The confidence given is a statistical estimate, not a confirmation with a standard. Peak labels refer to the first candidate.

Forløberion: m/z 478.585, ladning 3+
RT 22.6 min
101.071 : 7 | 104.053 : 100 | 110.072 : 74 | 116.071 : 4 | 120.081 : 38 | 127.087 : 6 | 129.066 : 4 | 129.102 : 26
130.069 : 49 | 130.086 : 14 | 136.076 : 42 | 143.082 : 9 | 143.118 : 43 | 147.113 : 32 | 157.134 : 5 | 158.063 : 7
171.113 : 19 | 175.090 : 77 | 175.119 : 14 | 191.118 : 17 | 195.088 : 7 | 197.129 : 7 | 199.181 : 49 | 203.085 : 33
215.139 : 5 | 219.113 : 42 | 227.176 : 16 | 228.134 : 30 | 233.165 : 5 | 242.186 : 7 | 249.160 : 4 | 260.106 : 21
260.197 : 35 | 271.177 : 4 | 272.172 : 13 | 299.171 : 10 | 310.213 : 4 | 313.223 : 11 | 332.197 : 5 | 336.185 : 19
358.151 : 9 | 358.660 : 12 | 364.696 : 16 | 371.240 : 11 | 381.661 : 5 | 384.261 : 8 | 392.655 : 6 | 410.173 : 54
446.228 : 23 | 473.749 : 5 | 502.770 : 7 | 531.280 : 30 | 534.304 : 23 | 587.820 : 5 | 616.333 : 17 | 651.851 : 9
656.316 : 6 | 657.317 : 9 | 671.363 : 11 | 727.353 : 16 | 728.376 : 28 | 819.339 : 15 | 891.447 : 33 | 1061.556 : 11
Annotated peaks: 116.071: y1 +P; 272.172: y2 +R; 371.240: y3 +V; 534.304: y4 +Y; 671.363: y5 +H; 336.185: y5 2+; 364.696: y6 2+ +G; 891.447: y7 +Y; 446.228: y7 2+; 502.770: y8 2+ +L; 1061.556: y9 +G; 531.280: y9 2+; 587.820: y10 2+ +L; 616.333: y11 2+ +G; 651.851: y12 2+ +A; 203.085: b2 +MA; 260.106: b3 +G; 175.090: a2; 101.071: int(AG-CO); 129.066: int(AG); 143.118: int(GL-CO); 171.113: int(GL); 195.088: int(GH); 228.134: int(GLG); 299.171: int(AGLG); 358.151: int(YGH); 104.053: immonium M; 110.072: immonium H; 136.076: immonium Y
ID: MAGLGLYGHYVRP (confidence 0.99)
Modifications: none
Molecular formula: C66H100N18O16S
Bonds covered: 12 of 12
Measured neutral mass: 1432.733 Da
Residues the ladder does not order: none

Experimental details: The digest was prepared with trypsin. The instrument was Q Exactive, and the fragmentation method was HCD.